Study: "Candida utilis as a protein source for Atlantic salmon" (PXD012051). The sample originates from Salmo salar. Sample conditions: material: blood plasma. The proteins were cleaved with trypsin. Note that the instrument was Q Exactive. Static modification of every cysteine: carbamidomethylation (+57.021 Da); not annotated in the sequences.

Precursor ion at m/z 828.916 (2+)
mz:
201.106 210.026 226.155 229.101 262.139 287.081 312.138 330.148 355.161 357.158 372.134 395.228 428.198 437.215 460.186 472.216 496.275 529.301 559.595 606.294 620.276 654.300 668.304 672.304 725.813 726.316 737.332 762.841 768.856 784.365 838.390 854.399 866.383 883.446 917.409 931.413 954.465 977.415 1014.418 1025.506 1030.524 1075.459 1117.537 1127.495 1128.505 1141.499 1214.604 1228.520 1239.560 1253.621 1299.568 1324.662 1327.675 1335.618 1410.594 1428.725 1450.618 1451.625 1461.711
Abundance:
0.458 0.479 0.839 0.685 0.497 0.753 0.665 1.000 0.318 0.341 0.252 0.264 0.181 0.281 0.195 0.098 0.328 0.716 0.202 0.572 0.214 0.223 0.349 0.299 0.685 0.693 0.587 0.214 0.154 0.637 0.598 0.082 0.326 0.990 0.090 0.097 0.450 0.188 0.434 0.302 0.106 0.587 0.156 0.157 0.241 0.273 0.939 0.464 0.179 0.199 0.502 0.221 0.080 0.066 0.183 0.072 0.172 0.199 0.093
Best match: PMTLPSFPEQPVGEK
Estimated confidence: 99%
Competing matches: none in contention
Cleavages seen: 8 of 14
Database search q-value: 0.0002
Taxon: Salmo salar
Residues the ladder does not order: P1-M2, P8-Q10, P11-V12, G13-K15
Marked peaks: b3 at 330.148; y8 at 883.446; y11 at 1214.604; y5 at 529.301; b2 at 229.101; b3-H2O at 312.138; a2 at 201.106; int. PEQ at 355.161; b12 at 1324.662; y10 at 1117.537; y9 at 1030.524; y12 at 1327.675; y13 at 1428.725